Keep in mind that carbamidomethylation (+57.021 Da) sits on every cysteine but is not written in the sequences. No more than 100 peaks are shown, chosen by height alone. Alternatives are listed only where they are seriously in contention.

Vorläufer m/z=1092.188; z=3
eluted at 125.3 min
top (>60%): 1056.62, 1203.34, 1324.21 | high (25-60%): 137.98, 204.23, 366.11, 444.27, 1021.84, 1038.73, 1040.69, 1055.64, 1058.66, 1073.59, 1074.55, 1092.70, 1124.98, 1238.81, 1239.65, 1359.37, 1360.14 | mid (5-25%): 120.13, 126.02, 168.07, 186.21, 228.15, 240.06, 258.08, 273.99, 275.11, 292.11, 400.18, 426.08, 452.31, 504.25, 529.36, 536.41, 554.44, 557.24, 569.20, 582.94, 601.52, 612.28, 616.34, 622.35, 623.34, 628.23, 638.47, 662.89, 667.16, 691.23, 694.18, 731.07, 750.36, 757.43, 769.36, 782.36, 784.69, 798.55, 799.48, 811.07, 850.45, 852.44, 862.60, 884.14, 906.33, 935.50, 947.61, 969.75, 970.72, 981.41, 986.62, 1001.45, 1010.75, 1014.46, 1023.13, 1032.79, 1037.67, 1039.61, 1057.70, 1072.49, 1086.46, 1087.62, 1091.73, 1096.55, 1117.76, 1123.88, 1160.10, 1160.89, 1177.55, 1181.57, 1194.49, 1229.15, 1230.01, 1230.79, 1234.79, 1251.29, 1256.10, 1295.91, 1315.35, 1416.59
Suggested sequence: LNTDIAGLASAIDMSTNYNSDSLHFSNVFR via the M+1 peak (confidence 0.55); LNTDIAGLASAIDMSTN[+0.9840]YNSDSLHFSNVFR (confidence 0.15); LNTDIAGLASAIDMSTNYN[+0.9840]SDSLHFSNVFR (confidence 0.10)
Assigned peaks (top candidate): 120.13: immonium F | 228.15: b2 | 444.27: b4 | 557.24: b5 | 622.35: y5 | 628.23: b6 | 769.36: y6 | 798.55: b8 | 852.44: b9-NH3 | 906.33: y7 | 1203.34: y21 2+ | 1238.81: y22 2+ | 1359.37: y25 2+

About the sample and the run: Biological source: Homo sapiens. Sample conditions: material: neuron-derived exosomes from blood plasma; clinical group: Parkinson disease; extract: L1CAM immunocapture, S-trap tryptic digest. Proteolysis was carried out with trypsin. Instrument: Orbitrap Fusion (fragmentation by HCD). Fragments were measured at unit resolution, so match them within 0.5 m/z.